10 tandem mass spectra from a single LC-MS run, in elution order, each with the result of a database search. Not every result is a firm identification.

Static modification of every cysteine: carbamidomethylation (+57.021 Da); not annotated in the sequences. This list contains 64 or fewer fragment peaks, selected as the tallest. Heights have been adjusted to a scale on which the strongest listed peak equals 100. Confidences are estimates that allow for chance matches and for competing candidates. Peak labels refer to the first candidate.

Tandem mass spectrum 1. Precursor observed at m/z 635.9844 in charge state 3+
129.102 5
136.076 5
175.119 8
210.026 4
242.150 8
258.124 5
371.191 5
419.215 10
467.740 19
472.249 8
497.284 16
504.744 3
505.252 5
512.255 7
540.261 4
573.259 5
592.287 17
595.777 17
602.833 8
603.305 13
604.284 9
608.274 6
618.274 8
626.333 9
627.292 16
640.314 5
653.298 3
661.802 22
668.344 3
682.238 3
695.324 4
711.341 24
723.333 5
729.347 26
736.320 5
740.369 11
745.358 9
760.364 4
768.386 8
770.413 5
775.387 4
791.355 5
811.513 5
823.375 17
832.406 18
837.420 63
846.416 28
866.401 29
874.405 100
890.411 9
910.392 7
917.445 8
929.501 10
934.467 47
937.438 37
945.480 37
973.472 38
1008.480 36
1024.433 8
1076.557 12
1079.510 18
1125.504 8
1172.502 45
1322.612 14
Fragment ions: 937.44: y8, 1008.48: y9, 866.40: y7, 729.35: y6, 711.34: y13(2+), 661.80: y12(2+), 1079.51: y10, 832.41: y15(2+), 592.29: y5, 595.78: y11-NH3(2+), 1322.61: y12, 604.28: y11(2+), 242.15: b2, 175.12: y1, 512.26: y14(3+), 371.19: b3, 505.25: y4, 540.26: y10(2+), 653.30: y12-NH3(2+), 504.74: y9(2+)
Sequences that fit:
- LQELVDQAAAHHSAMQR via the M+1 peak (confidence 0.99)
Calculated mass: 1903.9323 Da; Precursor neutral mass: 1904.931 Da (M+1 peak)

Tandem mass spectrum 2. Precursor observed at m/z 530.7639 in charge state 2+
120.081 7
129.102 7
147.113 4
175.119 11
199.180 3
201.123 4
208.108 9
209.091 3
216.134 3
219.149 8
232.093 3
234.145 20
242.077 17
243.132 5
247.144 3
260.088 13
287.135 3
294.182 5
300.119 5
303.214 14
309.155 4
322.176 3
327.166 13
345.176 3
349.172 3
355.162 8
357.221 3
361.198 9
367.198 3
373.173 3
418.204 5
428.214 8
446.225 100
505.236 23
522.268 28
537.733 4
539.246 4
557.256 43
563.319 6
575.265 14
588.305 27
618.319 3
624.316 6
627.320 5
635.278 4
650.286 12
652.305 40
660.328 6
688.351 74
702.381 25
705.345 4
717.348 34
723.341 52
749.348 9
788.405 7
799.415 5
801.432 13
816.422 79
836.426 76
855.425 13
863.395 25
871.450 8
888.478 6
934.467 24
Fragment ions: 446.23: y4, 688.35: y6, 557.26: y5-H2O, 234.15: y2, 242.08: b3-H2O, 575.27: y5, 260.09: b3, 801.43: y7, 428.21: y4-H2O, 355.16: b4-H2O, 129.10: y1-H2O, 300.12: int(PDS), 147.11: y1, 373.17: b4, 349.17: y3, 345.18: a4, 216.13: y2-H2O, 232.09: a3
Sequences that fit:
- N[+0.9840]GSIIEPDSK (confidence 0.90)
Calculated mass: 1059.5084 Da; Precursor neutral mass: 1059.513 Da

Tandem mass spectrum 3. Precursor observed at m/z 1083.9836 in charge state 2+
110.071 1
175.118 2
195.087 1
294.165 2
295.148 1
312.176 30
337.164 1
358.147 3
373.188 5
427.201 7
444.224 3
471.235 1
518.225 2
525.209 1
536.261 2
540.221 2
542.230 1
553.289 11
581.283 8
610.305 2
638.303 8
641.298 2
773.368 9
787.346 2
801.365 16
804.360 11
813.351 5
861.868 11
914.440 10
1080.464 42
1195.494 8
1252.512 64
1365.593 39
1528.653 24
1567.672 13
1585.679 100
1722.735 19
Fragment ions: 1585.68: y13, 1252.51: y10, 1080.46: y8, 1365.59: y11, 312.18: y2, 1528.65: y12, 1722.74: y14, 801.37: b7, 1567.67: y13-H2O, 861.87: y14(2+), 804.36: y6, 553.29: a5, 914.44: b8, 773.37: a7, 581.28: b5, 638.30: b6, 1195.49: y9, 427.20: y3, 373.19: b3, 358.15: int(HGY), 444.22: b4, 175.12: y1, 610.31: a6, 641.30: y5, 294.17: y2-H2O, 542.23: y4, 195.09: int(HG), 110.07: imm(H), 295.15: y2-NH3
Sequences that fit:
- LMQAHGYIGDFEYVDDHR via the M+1 peak (confidence 0.99)
Calculated mass: 2164.9636 Da; Precursor neutral mass: 2165.953 Da (M+1 peak)

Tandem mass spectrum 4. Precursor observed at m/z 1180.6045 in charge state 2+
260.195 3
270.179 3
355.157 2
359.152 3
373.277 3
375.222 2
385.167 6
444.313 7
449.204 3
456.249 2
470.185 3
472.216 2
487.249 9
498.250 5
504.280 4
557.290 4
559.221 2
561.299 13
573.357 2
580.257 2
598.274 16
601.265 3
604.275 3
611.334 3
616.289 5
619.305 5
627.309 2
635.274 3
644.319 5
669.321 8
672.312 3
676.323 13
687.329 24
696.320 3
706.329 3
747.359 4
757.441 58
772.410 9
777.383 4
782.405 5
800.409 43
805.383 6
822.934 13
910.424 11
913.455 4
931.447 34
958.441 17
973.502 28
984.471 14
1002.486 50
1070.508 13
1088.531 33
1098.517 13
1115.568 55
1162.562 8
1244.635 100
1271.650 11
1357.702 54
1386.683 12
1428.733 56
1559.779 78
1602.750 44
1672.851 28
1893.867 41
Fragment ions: 1244.64: y12, 1559.78: y15, 757.44: y7, 1428.73: y14, 1115.57: b10, 1357.70: y13, 1002.49: b9, 1602.75: b15, 800.41: b7, 931.45: b8, 1088.53: y10, 1672.85: y16, 973.50: y9, 687.33: b6, 958.44: b18(2+), 598.27: b5-H2O, 984.47: b9-H2O, 1098.52: b21-NH3(2+), 1070.51: y10-H2O, 1386.68: b13, 1271.65: b12, 487.25: b4, 772.41: a7, 669.32: b6-H2O, 444.31: y4, 385.17: int(PSEA), 498.25: int(PSEAL), 616.29: b5, 782.41: b7-H2O, 611.33: int(PSEALL), 359.15: b3, 270.18: int(IGV), 260.20: y2, 373.28: y3, 573.36: y5
Sequences that fit:
- KDDKEAIMAIGVDSEPSEALLK via the M+1 peak (confidence 0.99)
Calculated mass: 2358.1988 Da; Precursor neutral mass: 2359.194 Da (M+1 peak)

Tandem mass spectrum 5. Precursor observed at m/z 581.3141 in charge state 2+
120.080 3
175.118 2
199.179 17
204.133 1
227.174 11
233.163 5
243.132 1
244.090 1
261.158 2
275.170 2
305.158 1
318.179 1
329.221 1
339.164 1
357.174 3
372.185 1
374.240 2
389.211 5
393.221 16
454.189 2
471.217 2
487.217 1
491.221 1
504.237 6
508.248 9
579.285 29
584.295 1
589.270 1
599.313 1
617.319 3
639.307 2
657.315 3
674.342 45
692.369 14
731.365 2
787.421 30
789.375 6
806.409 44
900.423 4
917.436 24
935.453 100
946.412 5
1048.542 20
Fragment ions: 935.45: y8, 806.41: y7, 579.29: y5, 917.44: y8-H2O, 1048.54: y9, 199.18: a2, 393.22: y3, 692.37: y6, 227.17: b2, 508.25: y4, 120.08: imm(F), 357.17: int(LEN), 175.12: y1, 305.16: y2-NH3, 244.09: int(EN), 491.22: y4-NH3, 243.13: int(LE), 339.16: int(LEN-H2O)
Sequences that fit:
- LLENLADAFR (confidence 0.75)
- anything else (confidence 0.25)
Precursor neutral mass: 1160.614 Da

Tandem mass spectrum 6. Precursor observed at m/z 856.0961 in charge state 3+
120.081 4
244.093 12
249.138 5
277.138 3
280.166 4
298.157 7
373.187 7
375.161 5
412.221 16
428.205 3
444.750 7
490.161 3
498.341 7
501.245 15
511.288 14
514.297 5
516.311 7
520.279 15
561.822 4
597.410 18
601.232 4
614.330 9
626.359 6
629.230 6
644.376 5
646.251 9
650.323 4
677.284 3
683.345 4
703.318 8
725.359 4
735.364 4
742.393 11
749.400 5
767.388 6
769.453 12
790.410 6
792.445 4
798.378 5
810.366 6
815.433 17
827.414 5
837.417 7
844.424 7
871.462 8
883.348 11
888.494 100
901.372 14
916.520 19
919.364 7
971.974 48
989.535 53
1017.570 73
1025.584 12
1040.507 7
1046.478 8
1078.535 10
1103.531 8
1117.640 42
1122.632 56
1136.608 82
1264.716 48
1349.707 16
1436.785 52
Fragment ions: 888.49: y7, 1136.61: y9, 989.54: y8, 815.43: y14-NH3(2+), 1349.71: y11, 412.22: int(PTVN), 501.25: int(PFQQ), 511.29: int(PTVNV), 901.37: b9-H2O, 244.09: b2, 742.39: int(PFQQIQ), 646.25: b6, 614.33: int(PFQQI), 871.46: y7-NH3, 444.75: y7(2+), 516.31: y4, 373.19: int(PFQ), 629.23: b6-NH3, 644.38: y5, 120.08: imm(F), 490.16: b4
Sequences that fit:
- DQMDGVSSVPTVNVFTPFQQIQK via the M+1 peak (confidence 0.90)
Calculated mass: 2564.2581 Da; Precursor neutral mass: 2565.266 Da (M+1 peak)

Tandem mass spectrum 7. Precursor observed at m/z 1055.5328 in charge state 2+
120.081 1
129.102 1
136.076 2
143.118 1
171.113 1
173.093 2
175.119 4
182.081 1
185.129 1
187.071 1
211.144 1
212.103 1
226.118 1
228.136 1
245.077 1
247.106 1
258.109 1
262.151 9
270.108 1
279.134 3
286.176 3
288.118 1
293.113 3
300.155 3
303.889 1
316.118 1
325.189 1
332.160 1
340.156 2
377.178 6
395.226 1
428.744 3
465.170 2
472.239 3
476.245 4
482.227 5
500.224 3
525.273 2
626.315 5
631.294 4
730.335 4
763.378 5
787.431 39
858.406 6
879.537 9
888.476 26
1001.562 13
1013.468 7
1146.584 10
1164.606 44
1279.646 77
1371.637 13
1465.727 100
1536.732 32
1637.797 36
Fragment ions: 1465.73: y12, 1279.65: y11, 787.43: y7, 888.48: y8, 1001.56: y9, 377.18: y3, 626.32: b7-H2O, 476.25: y4, 175.12: y1, 286.18: b3, 472.24: b5, 300.16: int(LAD), 173.09: b2, 136.08: imm(Y), 270.11: int(ADT-H2O), 187.07: int(AD), 288.12: int(ADT), 185.13: int(AL)
Sequences that fit:
- TALADTAWDYLTPTLVSDR via the M+1 peak (confidence 0.98)
Calculated mass: 2108.0426 Da; Precursor neutral mass: 2109.051 Da (M+1 peak)

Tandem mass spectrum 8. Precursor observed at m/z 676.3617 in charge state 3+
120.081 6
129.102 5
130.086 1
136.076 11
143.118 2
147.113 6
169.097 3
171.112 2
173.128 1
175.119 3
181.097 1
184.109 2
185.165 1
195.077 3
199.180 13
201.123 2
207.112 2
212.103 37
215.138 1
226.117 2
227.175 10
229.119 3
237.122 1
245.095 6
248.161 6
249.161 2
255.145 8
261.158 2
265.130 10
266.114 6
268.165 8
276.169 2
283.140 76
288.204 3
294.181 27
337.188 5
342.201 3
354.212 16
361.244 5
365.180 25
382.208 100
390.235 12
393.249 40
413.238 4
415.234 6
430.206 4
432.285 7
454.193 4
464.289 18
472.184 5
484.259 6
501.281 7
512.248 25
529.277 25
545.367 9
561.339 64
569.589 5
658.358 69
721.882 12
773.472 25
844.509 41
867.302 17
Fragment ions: 844.51: y8, 773.47: y7, 199.18: a2, 390.24: b3, 136.08: imm(Y), 227.18: b2, 545.37: y5, 432.29: y4, 147.11: y1, 248.16: y2, 361.24: y3, 129.10: y1-H2O, 130.09: y1-NH3
Sequences that fit:
- LIYLPM[+15.9949]N[+0.9840]GTYADLLALTK (confidence 0.85)
- LIYLPM[+15.9949]NGTYADLLALTK via the M+1 peak (confidence 0.05)
Calculated mass: 2026.0697 Da; Precursor neutral mass: 2026.063 Da

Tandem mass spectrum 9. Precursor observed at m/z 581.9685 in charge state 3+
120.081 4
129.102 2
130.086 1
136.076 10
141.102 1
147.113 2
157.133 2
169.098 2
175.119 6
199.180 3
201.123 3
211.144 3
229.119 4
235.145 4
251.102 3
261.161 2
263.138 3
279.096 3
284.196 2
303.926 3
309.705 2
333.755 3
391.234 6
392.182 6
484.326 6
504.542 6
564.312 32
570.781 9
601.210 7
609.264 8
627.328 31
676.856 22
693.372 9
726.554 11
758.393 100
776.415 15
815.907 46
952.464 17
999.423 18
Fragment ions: 758.39: y13(2+), 815.91: y14(2+), 564.31: y4, 627.33: y11(2+), 676.86: y12(2+), 136.08: imm(Y), 570.78: y10(2+), 392.18: b3, 175.12: y1, 229.12: b2, 120.08: imm(F), 235.15: int(YV-CO), 279.10: int(DY), 201.12: a2, 251.10: int(DY-CO), 263.14: int(YV), 284.20: int(VLA), 169.10: int(PA), 261.16: int(FL), 141.10: int(PA-CO)
Sequences that fit:
- LDYVLALSPADFLER with a sodium ion in place of a proton (+21.982 Da); the site is not settled (confidence 0.90)
Precursor neutral mass: 1742.884 Da

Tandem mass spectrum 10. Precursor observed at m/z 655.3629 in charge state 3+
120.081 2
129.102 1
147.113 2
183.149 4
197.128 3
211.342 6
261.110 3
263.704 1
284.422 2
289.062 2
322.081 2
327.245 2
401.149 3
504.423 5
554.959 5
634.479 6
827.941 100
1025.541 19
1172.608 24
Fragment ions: 827.94: y15(2+), 1172.61: y10, 1025.54: y9, 197.13: b2, 120.08: imm(F), 147.11: y1, 129.10: y1-H2O
Sequences that fit:
- VPIPASNIFAILEDLTTK and a sodium ion in place of a proton (+21.982 Da), position not fixed by the fragments (confidence 0.40)
- anything else (confidence 0.60)
Precursor neutral mass: 1963.067 Da

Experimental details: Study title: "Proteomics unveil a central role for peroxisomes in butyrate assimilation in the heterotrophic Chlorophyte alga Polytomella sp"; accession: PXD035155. The sample comes from Polytomella sp. SAG 198.80. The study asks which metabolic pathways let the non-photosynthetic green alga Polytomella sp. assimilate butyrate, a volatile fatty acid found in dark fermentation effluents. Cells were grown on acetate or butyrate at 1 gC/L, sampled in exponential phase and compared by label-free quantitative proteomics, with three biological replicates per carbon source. Sample conditions: strain: SAG 198.80; material: cells; medium: HAP medium with acetate (1 gC/L); time: exponential growth phase. Proteolysis was carried out with trypsin. Run on Q Exactive HF.